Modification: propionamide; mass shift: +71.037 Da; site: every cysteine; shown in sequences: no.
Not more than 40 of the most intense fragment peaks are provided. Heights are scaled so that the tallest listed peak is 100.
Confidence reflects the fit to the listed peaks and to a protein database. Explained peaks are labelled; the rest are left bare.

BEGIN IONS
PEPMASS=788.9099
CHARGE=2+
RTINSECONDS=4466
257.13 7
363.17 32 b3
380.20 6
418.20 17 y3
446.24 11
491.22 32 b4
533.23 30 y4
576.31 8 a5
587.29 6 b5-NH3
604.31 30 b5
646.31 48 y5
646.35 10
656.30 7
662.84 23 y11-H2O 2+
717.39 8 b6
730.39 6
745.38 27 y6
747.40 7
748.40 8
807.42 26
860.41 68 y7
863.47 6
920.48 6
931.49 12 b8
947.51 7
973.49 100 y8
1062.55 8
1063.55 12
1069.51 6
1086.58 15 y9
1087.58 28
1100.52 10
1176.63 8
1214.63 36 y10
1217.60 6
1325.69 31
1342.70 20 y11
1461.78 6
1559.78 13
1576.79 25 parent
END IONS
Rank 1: AYQQILDVLDENR
Match probability: 0.99
PTMs: none | Calculated monoisotopic mass: 1575.7893 Da | Error: +10.1 ppm | Protein: Mitochondrial fission factor (MFF, Q9GZY8) | Location: 238-250 | Observed mass: 1575.805 Da | Order not shown by the fragments: A1-Y2, E11-R13

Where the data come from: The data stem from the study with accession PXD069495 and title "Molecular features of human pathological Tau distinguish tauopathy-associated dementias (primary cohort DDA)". The biological source of the sample is Homo sapiens. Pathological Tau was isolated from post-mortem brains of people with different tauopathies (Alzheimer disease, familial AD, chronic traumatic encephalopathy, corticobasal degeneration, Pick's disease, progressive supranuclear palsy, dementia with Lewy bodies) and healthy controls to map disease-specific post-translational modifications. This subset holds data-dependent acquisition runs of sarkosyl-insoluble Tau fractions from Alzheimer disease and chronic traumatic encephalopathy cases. Sample conditions: material: cerebral cortex; clinical group: chronic traumatic encephalopathy; extract: sarkosyl-insoluble fraction. Protease for the digest: trypsin. The measurements were made on timsTOF Pro.